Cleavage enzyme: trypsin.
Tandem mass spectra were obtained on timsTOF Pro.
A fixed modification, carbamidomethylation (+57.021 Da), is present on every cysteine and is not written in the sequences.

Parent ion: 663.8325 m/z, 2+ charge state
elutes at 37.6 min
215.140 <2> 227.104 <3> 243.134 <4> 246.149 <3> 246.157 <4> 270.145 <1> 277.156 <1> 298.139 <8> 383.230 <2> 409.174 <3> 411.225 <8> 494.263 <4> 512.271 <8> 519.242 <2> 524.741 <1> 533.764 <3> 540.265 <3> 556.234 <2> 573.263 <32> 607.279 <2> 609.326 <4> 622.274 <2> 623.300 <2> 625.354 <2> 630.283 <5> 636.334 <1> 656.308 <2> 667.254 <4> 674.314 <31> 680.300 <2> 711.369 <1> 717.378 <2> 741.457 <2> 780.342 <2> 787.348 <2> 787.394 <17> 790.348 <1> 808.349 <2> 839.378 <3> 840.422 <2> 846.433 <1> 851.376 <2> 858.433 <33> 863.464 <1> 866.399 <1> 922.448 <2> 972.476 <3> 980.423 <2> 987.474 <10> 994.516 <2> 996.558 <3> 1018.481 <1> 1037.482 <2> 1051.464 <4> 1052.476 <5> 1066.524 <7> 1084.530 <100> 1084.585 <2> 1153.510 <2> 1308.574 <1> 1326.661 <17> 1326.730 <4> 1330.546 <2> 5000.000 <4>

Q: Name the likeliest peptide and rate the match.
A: IEPEALTPDDAR - 99%

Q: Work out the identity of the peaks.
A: 246.157 y_2 +AR; 573.263 y_5 +PDD; 674.314 y_6 +T; 787.394 y_7 +L; 858.433 y_8 +A; 987.474 y_9 +E; 1084.530 y_10 +P; 243.134 b_2 +IE; 540.265 b_5 +PEA; 556.234 y_5-NH3; 656.308 y_6-H2O; 840.422 y_8-H2O; 1066.524 y_10-H2O; 533.764 y_10-H2O++; 215.140 a_2; 512.271 a_5; 1326.661 precursor; 227.104 int. EP; 298.139 int. PEA; 383.230 int. ALTP; 411.225 int. PEAL; 609.326 int. PEALTP
Likely co-fragmented peptide: YLAEAIAECCK [z=2] - 277.156 b_2; 667.254 y_5; 780.342 y_6; 851.376 y_7; 980.423 y_8